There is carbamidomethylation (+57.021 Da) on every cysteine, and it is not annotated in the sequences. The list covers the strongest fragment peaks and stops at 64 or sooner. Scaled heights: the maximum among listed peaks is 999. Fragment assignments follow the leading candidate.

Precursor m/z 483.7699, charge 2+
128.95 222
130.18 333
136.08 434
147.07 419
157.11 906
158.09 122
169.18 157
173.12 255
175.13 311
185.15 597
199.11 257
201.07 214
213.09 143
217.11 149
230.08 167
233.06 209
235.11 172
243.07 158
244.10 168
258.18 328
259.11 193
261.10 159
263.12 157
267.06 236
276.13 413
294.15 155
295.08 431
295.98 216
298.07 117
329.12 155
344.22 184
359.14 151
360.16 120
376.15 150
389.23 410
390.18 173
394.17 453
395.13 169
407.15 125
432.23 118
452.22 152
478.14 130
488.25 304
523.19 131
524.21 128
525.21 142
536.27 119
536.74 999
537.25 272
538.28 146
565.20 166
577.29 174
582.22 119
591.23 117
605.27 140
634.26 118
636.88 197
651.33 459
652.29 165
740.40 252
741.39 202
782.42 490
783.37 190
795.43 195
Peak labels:
y1: 147.07
y2: 276.13
y3: 389.23
y4: 488.25
y5: 651.33
y6: 782.42
b2: 185.15
b3-H2O: 298.07
a2: 157.11
imm. Y: 136.08
y5+i: 652.29
y6+i: 783.37
Rank 1: ALMYVIEK
Confidence in the match: high
Modified residues: none; Formula: C45H75N9O12S; Share of listed intensity explained: 32%; Bond coverage: 6 of 7; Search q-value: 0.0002; Source protein: Methyltransferase type 11 (Tery_3236, Q10ZH3); Species: Trichodesmium erythraeum; Observed mass: 965.525 Da; Residues whose order the peaks leave open: A1-L2

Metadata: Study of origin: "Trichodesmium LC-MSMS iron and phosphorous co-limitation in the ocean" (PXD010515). The sample originates from Trichodesmium erythraeum IMS101. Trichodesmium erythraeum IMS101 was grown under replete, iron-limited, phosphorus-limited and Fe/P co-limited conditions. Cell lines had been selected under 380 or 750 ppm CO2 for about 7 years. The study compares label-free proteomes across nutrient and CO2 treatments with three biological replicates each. Sample details: strain: IMS101. Enzymatic digestion was performed using trypsin. Source instrument: Orbitrap Fusion. The fragment scans are low resolution (about ±0.5 m/z).